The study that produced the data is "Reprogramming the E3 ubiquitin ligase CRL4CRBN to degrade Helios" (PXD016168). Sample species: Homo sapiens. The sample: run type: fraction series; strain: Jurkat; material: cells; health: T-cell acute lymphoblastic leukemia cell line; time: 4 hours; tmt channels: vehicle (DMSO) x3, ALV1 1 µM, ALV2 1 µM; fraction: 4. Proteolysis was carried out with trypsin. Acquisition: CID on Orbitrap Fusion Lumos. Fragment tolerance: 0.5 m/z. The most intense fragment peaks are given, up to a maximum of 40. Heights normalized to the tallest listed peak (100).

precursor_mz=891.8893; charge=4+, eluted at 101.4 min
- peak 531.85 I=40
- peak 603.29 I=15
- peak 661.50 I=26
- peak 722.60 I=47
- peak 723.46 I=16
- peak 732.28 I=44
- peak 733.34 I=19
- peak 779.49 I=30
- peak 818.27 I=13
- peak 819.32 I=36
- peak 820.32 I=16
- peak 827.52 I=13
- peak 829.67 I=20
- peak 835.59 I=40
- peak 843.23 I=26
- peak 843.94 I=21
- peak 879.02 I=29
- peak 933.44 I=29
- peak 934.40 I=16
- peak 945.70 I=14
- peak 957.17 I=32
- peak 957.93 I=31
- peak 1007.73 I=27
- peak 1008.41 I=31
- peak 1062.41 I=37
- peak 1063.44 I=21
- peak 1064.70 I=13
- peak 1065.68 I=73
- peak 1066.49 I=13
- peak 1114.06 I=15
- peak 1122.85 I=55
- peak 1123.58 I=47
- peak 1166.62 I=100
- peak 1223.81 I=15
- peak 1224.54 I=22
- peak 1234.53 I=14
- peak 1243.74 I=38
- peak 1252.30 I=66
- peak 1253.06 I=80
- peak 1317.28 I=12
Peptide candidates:
1. [TMT6plex]-EDEESNEGDSDDTDLQIFC[Carbamidomethyl]VSC[Carbamidomethyl]GHPINPR	high
Molecular formula: C142[13C]4H223N40[15N]O59S2
Explained intensity: 38%
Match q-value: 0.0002
Protein match: CXXC-type zinc finger protein 1 (CXXC1, Q9P0U4)
Species: Homo sapiens
Peak labels: y12++ 722.60; y14++ 843.23; y16++ 957.17; y17++ 1007.73; y19++ 1122.85; y21++ 1223.81; y22++ 1252.30; b3 603.29; b4 732.28; b5 819.32; b7 1062.41; b9 1234.53; b6 or y8-NH3 933.44; b5 isotope 820.32; b7 isotope 1063.44